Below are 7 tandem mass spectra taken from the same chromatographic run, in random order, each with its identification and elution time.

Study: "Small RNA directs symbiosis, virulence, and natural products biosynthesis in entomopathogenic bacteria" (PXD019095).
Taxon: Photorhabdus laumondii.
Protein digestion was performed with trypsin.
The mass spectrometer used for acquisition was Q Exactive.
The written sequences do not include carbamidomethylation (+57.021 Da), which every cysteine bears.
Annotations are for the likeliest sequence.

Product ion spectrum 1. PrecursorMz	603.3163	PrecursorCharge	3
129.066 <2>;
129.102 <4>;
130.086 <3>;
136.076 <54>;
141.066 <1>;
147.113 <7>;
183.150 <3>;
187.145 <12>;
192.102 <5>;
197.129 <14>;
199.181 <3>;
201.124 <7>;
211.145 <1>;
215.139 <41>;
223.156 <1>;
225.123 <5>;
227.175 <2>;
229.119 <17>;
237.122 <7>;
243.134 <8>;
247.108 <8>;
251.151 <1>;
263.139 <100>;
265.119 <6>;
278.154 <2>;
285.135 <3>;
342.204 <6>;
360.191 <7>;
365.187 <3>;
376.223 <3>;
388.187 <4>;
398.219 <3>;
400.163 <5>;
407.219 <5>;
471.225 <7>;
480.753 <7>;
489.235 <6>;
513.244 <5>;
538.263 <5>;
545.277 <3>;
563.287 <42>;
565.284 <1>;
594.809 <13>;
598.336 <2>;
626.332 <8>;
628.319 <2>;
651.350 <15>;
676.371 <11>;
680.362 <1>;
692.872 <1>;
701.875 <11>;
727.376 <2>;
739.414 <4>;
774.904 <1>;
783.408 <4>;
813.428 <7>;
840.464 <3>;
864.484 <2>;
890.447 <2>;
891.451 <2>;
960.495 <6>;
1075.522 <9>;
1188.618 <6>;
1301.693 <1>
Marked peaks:
129.102,y1-H2O
130.086,y1-NH3
136.076,imm. Y
147.113,y1
183.150,internal-IP-CO
199.181,internal-LL-CO
201.124,internal-LD-CO
211.145,internal-IP
215.139,a2
223.156,internal-HI-CO
225.123,b2-H2O
227.175,internal-LL
229.119,internal-LD
237.122,internal-YT-CO
243.134,b2
247.108,internal-YT-H2O
251.151,internal-HI
265.119,internal-YT
278.154,y2
285.135,internal-FH
342.204,internal-LLD
365.187,y3
388.187,b3-H2O
398.219,internal-FHI
400.163,internal-DFH
407.219,y7++
480.753,y8++
489.235,b4-H2O
513.244,internal-LDFH
538.263,y9++
545.277,y5-H2O
563.287,y5
594.809,y10++
651.350,y11++
676.371,y6
692.872,y12-H2O++
701.875,y12++
783.408,y13++
813.428,y7
960.495,y8
1075.522,y9
1188.618,y10
1301.693,y11
Best candidate: ELYTLLDFHIPTSMK [high]
Eluted at 68.1 min

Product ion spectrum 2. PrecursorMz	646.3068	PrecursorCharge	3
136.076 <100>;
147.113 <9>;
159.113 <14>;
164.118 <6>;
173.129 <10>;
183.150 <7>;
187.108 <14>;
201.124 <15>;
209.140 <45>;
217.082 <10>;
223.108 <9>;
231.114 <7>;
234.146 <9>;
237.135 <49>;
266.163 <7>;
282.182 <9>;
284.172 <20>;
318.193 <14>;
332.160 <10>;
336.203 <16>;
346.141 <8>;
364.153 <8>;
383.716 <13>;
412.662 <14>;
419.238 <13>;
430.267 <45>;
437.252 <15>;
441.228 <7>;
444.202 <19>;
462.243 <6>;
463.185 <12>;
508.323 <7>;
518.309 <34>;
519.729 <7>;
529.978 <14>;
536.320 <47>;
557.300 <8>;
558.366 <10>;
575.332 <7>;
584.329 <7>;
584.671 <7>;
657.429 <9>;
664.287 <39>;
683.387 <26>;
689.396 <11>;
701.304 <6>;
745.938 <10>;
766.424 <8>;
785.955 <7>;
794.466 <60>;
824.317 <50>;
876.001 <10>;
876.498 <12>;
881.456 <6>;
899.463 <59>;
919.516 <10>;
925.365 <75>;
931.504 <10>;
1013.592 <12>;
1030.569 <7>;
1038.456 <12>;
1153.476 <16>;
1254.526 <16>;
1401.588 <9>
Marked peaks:
136.076,imm. Y
147.113,y1
173.129,internal-VT-CO
201.124,internal-VT
209.140,a2
217.082,internal-TD
237.135,b2
266.163,y2-H2O
284.172,y2
318.193,b3-H2O
336.203,b3
346.141,internal-FTD-H2O
364.153,internal-FTD
383.716,b7-H2O++
412.662,y6++
419.238,b4-H2O
437.252,b4
441.228,b8-H2O++
444.202,y3
463.185,y7++
508.323,a5
518.309,b5-H2O
519.729,y8++
536.320,b5
557.300,b10++
664.287,y5
683.387,b6
701.304,y11++
766.424,b7-H2O
824.317,y6
881.456,b8-H2O
899.463,b8
925.365,y7
1038.456,y8
1153.476,y9
1254.526,y10
1401.588,y11
Best candidate: HVVTVFTDITCGYCHK [high]
Apparently also in the isolation window: VSYPINHIENIVKPVSK (3+, m/z 646.37): b2 187.108, y2 234.146, y4 430.267, y5 558.366, y6 657.429, y9 1013.592
Eluted at 39.2 min

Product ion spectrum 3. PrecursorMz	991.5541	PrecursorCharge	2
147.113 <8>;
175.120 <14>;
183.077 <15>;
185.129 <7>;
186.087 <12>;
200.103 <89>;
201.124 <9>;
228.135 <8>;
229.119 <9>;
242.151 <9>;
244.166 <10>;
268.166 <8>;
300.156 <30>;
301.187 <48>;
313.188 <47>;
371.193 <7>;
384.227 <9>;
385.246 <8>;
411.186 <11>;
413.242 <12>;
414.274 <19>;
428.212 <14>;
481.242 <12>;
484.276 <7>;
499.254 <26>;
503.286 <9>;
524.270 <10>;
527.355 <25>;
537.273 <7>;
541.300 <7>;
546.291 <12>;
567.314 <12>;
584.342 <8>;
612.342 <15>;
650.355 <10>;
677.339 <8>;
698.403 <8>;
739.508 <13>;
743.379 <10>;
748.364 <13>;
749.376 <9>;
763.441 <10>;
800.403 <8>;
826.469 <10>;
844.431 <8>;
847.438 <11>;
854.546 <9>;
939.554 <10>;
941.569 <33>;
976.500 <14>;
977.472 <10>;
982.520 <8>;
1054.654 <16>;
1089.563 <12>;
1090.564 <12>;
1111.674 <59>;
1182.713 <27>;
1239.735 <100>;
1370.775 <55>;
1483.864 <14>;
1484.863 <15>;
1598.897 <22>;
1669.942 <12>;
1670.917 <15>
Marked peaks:
147.113,y1
183.077,b2-NH3
185.129,internal-LA
186.087,internal-GAG
200.103,b2
201.124,internal-LS
229.119,internal-DL
242.151,internal-QL
244.166,y2
268.166,internal-IGP
300.156,internal-LAD
301.187,y3
313.188,b3
384.227,b4
413.242,internal-LADL
414.274,y4
428.212,internal-QLAD
481.242,b5-H2O
499.254,b5
527.355,y5
584.342,a6
612.342,b6
739.508,y7
743.379,b7
800.403,b8
826.469,y17-H2O++
854.546,y8
941.569,y9
1054.654,y10
1111.674,y11
1182.713,y12
1239.735,y13
1370.775,y14
1483.864,y15
1484.863,y15 iso1
1598.897,y16
1669.942,y17
Best candidate: AQLADLMGAGLSDLVLIGPK [high]
Eluted at 79.0 min

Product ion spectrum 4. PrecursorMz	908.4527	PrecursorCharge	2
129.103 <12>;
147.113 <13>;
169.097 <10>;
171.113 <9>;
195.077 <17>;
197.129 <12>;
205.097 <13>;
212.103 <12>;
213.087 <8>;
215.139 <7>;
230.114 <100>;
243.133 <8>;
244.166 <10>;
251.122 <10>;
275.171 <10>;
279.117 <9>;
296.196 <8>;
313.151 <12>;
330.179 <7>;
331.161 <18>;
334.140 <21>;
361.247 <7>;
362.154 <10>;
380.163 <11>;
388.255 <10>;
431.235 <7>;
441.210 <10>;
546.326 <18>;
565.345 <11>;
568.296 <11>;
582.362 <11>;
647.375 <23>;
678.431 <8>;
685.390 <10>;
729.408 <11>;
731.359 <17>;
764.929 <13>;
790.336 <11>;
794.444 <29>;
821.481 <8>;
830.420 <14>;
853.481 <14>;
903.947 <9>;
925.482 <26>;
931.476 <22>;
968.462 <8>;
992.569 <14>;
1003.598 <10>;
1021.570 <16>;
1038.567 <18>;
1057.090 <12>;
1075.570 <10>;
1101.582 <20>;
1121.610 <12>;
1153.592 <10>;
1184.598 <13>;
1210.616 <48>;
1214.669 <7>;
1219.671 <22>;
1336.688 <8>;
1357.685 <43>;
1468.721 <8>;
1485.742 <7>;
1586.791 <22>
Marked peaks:
129.103,y1-H2O
147.113,y1
197.129,internal-TL-H2O
205.097,internal-FG
212.103,b2-H2O
213.087,b2-NH3
215.139,internal-TL
230.114,b2
251.122,internal-MF-CO
275.171,y2
279.117,internal-MF
313.151,b3-H2O
331.161,b3
362.154,internal-MFT-H2O
380.163,internal-MFT
388.255,y3
441.210,b4-H2O
546.326,y5
568.296,y10-H2O++
647.375,y6
794.444,y7
925.482,y8
1038.567,y9
1153.592,y10
1210.616,y11
1357.685,y12
1468.721,y13-NH3
1485.742,y13
1586.791,y14
Best candidate: TQTQFGDLMFTGTLQK [high]
Eluted at 56.5 min

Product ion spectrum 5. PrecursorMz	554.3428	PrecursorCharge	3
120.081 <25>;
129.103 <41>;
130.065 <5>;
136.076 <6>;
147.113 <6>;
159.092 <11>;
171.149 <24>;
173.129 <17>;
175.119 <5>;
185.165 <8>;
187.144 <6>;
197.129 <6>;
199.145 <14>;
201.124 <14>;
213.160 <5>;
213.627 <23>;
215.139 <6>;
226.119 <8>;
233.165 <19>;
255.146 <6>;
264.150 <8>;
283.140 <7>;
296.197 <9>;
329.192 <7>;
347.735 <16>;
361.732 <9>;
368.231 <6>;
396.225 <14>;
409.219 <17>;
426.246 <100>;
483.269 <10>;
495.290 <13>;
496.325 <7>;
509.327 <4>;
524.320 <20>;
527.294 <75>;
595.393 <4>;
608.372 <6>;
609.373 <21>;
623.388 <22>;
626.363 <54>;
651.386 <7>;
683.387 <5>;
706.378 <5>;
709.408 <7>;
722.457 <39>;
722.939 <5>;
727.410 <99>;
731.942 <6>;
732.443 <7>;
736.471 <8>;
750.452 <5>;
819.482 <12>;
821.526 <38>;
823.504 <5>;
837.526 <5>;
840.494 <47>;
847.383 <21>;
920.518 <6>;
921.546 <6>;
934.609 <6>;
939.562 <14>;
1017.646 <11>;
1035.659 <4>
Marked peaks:
171.149,a2
173.129,internal-TV-CO
175.119,y1
185.165,internal-IV-CO
187.144,internal-LT-CO
197.129,internal-LT-H2O
199.145,b2
201.124,internal-TV
213.160,internal-IV
213.627,y4++
215.139,internal-LT
226.119,internal-PQ
255.146,y2-NH3
264.150,y5++
283.140,internal-PQG
329.192,y3
361.732,b7++
396.225,internal-PQGI
409.219,y4-NH3
426.246,y4
495.290,internal-PQGIV
509.327,b10-H2O++
527.294,y5
608.372,internal-PQGIVL
609.373,b6
626.363,y6
722.457,b7
722.939,y14-H2O++
727.410,y7
731.942,y14++
732.443,y14++ iso1
821.526,b8
840.494,y8
921.546,y9-H2O
934.609,b9
939.562,y9
1017.646,b10-H2O
1035.659,b10
Best candidate: VVKPQGIVLTVTPGPR [high]
Eluted at 39.0 min

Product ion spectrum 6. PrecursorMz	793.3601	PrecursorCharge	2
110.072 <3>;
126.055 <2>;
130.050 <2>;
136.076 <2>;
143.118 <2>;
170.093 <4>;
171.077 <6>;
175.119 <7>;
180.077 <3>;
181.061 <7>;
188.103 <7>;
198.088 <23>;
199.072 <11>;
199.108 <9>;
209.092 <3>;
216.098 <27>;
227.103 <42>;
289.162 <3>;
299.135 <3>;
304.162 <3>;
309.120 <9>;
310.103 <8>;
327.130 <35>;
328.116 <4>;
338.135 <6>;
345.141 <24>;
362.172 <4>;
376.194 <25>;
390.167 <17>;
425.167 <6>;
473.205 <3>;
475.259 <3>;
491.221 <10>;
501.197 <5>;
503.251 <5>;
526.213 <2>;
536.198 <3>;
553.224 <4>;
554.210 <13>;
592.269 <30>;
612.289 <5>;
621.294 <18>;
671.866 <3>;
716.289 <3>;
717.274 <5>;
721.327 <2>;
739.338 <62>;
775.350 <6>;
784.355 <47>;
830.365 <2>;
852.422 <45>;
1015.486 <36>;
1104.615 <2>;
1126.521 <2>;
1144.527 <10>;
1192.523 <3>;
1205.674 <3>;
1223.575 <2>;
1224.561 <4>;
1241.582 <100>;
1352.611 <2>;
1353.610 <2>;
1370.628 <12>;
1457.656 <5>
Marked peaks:
136.076,imm. Y
175.119,y1
188.103,a2
198.088,b2-H2O
199.072,b2-NH3
199.108,internal-EP-CO
209.092,internal-EP-H2O
216.098,b2
227.103,internal-EP
289.162,y2
327.130,b3-H2O
328.116,b3-NH3
345.141,b3
376.194,y3
390.167,internal-PEY
425.167,b4-NH3
473.205,y4-H2O
491.221,y4
503.251,internal-PEYL
553.224,b5-H2O
554.210,b5-NH3
592.269,y5
612.289,y10-H2O++
621.294,y10++
716.289,b6-H2O
717.274,b6-NH3
721.327,y6-H2O
739.338,y6
784.355,prec-H2O++
830.365,b7-NH3
852.422,y7
1015.486,y8
1126.521,y9-H2O
1144.527,y9
1192.523,b10-H2O
1223.575,y10-H2O
1224.561,y10-NH3
1241.582,y10
1352.611,y11-H2O
1353.610,y11-H2O iso1
1370.628,y11
1457.656,y12
Best candidate: QSEPEYLFTDSNR [high]
Eluted at 35.6 min

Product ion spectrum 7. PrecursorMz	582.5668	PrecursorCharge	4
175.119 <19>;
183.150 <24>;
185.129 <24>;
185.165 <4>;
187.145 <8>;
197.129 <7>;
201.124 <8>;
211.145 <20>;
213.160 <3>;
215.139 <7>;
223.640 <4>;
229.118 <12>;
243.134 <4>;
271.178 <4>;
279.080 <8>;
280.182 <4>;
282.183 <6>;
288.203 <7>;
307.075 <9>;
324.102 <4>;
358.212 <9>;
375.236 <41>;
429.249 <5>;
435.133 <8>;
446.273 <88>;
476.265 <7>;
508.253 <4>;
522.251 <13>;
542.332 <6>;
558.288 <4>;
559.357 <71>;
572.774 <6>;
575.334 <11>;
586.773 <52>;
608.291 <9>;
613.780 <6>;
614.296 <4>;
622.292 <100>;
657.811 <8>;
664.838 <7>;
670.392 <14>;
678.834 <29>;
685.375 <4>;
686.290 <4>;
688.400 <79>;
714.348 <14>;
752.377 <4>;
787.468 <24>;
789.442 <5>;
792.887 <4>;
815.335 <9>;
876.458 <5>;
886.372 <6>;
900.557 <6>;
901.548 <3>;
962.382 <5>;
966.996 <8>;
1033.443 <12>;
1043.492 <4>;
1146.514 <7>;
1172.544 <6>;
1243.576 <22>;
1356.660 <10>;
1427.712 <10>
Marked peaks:
175.119,y1
183.150,internal-PL-CO
185.129,b2
185.165,internal-LV-CO
201.124,internal-SL
211.145,internal-PL
213.160,internal-LV
215.139,internal-EL-CO
223.640,y4++
229.118,internal-VE
243.134,internal-EL
271.178,y2-NH3
280.182,y5++
282.183,b3
288.203,y2
358.212,y3-NH3
375.236,y3
429.249,y4-NH3
446.273,y4
542.332,b5
558.288,internal-PLFAE
559.357,y5
670.392,y6-H2O
678.834,b12++
688.400,y6
714.348,b13++
787.468,y7
900.557,y8
901.548,y8 iso1
966.996,y17++
1356.660,b12
Best candidate: LAPLFAEGHYQEALVELASLR [high]
Eluted at 72.8 min